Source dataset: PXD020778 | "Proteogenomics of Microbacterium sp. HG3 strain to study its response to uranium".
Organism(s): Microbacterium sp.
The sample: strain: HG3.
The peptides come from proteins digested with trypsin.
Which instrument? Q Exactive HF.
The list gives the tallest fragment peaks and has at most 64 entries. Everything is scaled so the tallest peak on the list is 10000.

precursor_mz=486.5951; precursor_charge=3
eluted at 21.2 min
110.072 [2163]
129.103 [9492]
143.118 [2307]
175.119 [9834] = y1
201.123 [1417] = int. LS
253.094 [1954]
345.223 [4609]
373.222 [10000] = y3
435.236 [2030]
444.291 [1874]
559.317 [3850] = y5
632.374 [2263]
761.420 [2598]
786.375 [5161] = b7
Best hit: GRVQETDLSVPTR [90%]
Modifications: none
Share of listed intensity explained: 51%
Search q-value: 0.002
Looks chimeric with: KMKPVIESTVGIR, charge 3, m/z 486.62; its peaks: y3 at 345.223 | y4 at 444.291 | y6 at 632.374 | y7 at 761.420